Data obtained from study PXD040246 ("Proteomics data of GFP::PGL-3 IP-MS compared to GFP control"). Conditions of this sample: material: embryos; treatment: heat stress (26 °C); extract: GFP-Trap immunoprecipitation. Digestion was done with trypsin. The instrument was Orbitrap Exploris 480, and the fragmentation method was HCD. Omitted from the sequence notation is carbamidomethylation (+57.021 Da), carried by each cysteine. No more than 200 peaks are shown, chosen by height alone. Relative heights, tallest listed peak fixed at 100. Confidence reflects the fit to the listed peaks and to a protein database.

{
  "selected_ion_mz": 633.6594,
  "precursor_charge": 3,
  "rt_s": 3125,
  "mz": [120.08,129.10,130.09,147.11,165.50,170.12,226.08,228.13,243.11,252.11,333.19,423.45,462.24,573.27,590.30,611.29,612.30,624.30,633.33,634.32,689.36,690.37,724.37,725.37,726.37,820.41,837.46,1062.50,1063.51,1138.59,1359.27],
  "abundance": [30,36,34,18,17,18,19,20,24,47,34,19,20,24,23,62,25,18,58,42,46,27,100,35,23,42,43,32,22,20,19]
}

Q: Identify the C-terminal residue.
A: Lysine [K].

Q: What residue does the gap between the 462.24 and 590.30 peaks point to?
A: The gap comes to 128.06. The residue that fits is glutamine (Q), residue mass 128.06.

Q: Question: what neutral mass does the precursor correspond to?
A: Neutral mass = 3 × (m/z − 1.00728) = 1897.956 Da.

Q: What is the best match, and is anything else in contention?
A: NHPYVLINQMVQEWK, near certain

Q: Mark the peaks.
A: [(129.10, "y(1)-H2O"), (130.09, "y(1)-NH3"), (147.11, "y(1)"), (228.13, "int IN"), (243.11, "int NQ"), (252.11, "b(2)"), (333.19, "y(2)"), (462.24, "y(3)"), (573.27, "y(4)-NH3"), (590.30, "y(4)"), (611.29, "b(5)"), (612.30, "b(5) iso1"), (689.36, "y(5)"), (690.37, "y(5) iso1"), (724.37, "b(6)"), (725.37, "b(6) iso1"), (726.37, "b(6) iso2"), (820.41, "y(6)"), (837.46, "b(7)"), (1062.50, "y(8)"), (1063.51, "y(8) iso1")]